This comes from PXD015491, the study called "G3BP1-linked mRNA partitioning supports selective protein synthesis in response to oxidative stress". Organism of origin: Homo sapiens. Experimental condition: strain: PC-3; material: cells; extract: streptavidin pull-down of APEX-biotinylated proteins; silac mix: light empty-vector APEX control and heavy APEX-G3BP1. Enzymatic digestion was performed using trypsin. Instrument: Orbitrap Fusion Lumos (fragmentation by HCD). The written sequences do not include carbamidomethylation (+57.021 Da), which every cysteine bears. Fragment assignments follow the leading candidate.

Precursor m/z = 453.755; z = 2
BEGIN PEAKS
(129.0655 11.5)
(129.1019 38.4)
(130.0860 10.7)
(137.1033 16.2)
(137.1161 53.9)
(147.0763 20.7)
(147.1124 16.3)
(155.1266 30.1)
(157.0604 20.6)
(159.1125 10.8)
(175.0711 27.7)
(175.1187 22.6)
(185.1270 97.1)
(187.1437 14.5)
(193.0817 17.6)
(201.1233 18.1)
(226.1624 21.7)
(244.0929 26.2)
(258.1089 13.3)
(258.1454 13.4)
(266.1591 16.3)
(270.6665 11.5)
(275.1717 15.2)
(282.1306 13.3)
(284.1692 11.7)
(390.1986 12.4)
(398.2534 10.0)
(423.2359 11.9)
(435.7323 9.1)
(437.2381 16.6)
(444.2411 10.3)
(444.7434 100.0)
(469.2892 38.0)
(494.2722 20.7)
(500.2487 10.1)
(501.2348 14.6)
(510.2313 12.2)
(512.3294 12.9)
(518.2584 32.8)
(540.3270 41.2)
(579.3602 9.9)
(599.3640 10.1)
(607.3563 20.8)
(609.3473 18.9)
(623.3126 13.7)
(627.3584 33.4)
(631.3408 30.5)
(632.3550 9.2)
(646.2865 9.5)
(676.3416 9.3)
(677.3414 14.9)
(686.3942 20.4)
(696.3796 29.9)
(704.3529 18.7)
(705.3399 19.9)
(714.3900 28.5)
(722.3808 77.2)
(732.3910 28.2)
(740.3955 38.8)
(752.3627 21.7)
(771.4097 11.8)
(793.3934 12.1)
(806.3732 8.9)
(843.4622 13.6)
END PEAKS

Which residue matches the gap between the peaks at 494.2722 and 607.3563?
The separation is 113.0841, consistent with leucine or isoleucine (L/I) at residue mass 113.0841.

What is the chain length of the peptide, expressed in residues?
It has 8 residues.

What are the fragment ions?
185.1270 y1 | 740.3955 y7 | 423.2359 b4 | 494.2722 b5 | 607.3563 b6 | 722.3808 b7 | 579.3602 a6 | 444.7434 prec-H2O++

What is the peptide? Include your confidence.
R[+10.0083]GQAALDR[+10.0083] 99%

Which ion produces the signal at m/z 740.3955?
The ion observed at m/z 740.3955 is y7. It represents the last 7 residues (GQAALDR), charge 1+.